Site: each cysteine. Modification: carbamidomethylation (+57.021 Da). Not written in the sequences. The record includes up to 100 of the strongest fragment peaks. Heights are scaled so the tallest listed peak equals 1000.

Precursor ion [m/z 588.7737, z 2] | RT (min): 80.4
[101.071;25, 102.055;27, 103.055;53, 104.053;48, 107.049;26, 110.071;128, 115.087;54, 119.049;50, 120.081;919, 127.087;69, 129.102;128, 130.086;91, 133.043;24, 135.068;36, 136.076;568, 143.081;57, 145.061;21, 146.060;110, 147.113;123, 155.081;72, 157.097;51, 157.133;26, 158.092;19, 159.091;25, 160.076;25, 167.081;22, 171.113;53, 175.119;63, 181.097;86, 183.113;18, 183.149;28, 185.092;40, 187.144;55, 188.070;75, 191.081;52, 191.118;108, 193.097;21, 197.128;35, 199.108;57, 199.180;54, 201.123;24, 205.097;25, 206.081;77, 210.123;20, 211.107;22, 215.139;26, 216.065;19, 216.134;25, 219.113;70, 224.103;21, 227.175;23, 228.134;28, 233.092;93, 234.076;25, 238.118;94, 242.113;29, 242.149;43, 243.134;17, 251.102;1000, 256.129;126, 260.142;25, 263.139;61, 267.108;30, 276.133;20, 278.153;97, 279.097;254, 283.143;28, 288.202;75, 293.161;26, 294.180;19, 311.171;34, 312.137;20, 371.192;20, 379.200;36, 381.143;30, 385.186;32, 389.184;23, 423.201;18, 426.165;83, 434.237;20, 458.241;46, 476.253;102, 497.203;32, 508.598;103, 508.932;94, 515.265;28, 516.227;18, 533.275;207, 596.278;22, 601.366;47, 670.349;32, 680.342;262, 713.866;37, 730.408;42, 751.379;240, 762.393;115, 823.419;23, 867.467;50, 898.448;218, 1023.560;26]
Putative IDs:
1. DYFAFGPTMK, high
Calculated mass: 1175.5321 Da | Explained intensity: 66% | Cleavages seen: 8 of 9 | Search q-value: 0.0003 | Neutral mass: 1175.533 Da | Stretches of unproven order: D1-Y2
Fragment matches:
m/z 147.113: y1 +K
m/z 278.153: y2 +M
m/z 379.200: y3 +T
m/z 476.253: y4 +P
m/z 533.275: y5 +G
m/z 680.342: y6 +F
m/z 751.379: y7 +A
m/z 898.448: y8 +F
m/z 279.097: b2 +DY
m/z 426.165: b3 +F
m/z 497.203: b4 +A
m/z 129.102: y1-H2O
m/z 130.086: y1-NH3
m/z 260.142: y2-H2O
m/z 458.241: y4-H2O
m/z 515.265: y5-H2O
m/z 251.102: a2
m/z 127.087: internal GP-CO
m/z 155.081: internal GP
m/z 171.113: internal PT-CO
m/z 181.097: internal PT-H2O
m/z 191.118: internal FA-CO
m/z 199.108: internal PT
m/z 205.097: internal FG
m/z 219.113: internal FA
m/z 238.118: internal GPT-H2O
m/z 256.129: internal GPT
m/z 276.133: internal AFG
m/z 423.201: internal FAFG
m/z 104.053: immonium M
m/z 120.081: immonium F
m/z 136.076: immonium Y
Likely also present: AAVPSGASTGVHEALELR (3+, m/z 588.98): b2 143.081, y1 175.119, b3 242.149, y2 288.202, y5 601.366, y6 730.408, y7 867.467, y9 1023.560

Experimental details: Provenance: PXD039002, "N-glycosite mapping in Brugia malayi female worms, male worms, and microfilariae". Material from Brugia malayi was analysed. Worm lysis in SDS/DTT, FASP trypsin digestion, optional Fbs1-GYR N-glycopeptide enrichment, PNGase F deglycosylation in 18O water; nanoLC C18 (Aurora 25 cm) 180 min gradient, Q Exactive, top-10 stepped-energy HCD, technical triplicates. Conditions of this sample: material: microfilariae; time: microfilariae; treatment: PNGase F deglycosylation in 18O water; extract: total tryptic peptides (no enrichment). Digestion protease: trypsin. Peptides were fragmented with HCD and the spectra were recorded on Q Exactive.